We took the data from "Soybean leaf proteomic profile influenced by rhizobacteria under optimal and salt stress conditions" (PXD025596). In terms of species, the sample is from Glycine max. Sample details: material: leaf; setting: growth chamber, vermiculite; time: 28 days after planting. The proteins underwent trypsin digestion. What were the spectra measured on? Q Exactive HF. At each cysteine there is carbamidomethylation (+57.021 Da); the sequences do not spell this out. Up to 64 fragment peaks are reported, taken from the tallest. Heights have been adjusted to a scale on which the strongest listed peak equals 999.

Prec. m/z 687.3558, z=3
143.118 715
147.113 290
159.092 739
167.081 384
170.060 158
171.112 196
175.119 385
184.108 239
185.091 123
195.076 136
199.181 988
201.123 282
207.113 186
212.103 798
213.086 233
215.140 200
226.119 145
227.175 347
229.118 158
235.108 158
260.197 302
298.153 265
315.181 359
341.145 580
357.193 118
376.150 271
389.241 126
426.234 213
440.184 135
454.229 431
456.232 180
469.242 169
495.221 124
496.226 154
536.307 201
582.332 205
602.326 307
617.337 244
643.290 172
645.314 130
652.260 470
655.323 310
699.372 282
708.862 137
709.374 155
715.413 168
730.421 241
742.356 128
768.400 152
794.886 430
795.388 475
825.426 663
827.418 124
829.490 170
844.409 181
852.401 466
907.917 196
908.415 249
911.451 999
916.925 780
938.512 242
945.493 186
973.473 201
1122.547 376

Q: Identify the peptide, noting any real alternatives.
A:
1) GIWKPQDIPNPDYFEIK - 99%

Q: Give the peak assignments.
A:
| m/z | ion |
|---|---|
| 147.113 | y1 |
| 260.197 | y2 |
| 389.241 | y3 |
| 536.307 | y4 |
| 699.372 | y5 |
| 911.451 | y7 |
| 456.232 | y7++ |
| 1122.547 | y9 |
| 171.112 | b2 |
| 357.193 | b3 |
| 582.332 | b5 |
| 825.426 | b7 |
| 938.512 | b8 |
| 827.418 | b14-H2O++ |
| 143.118 | a2 |
| 341.145 | int PQD |
| 376.150 | int PDY |
| 440.184 | int YFE |
| 454.229 | int PQDI |
| 469.242 | int KPQD |
| 652.260 | int PDYFE |
| 159.092 | immonium W |

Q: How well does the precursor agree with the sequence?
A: Error +2.0 ppm vs. calculated m/z 687.3544.